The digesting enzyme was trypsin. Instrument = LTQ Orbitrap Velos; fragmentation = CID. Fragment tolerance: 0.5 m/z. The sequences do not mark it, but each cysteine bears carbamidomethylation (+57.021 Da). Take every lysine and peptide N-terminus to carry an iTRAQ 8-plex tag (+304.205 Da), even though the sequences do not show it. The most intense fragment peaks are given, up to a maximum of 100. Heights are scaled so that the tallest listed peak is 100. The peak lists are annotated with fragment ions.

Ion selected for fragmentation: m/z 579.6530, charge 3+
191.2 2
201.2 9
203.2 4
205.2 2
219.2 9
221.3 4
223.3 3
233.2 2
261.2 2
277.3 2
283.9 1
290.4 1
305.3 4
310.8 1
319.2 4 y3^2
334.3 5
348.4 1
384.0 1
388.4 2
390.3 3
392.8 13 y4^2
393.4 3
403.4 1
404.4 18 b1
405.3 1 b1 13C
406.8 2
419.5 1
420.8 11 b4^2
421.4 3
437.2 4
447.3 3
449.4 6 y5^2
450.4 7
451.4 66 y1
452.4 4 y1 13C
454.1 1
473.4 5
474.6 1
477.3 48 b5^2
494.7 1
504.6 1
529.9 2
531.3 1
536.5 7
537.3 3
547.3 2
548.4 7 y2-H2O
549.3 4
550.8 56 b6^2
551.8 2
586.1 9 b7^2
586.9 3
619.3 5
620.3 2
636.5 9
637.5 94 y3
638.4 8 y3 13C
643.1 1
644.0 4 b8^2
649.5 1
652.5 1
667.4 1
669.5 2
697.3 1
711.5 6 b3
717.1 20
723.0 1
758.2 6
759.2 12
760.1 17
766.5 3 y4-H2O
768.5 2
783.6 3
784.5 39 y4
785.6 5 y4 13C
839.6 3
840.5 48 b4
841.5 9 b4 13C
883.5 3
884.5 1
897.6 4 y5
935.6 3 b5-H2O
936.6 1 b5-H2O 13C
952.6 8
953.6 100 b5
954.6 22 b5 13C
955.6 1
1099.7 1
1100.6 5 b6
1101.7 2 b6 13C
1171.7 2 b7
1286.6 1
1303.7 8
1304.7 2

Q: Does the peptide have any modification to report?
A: Negative.

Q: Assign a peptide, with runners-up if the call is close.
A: VCFELFADK (0.99)

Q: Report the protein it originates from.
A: Peptidyl-prolyl cis-trans isomerase A (Ppia, P10111, Rattus norvegicus), residues 20 to 28 (shared; other genes: 1).

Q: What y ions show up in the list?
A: y1, y3, y4 and y5.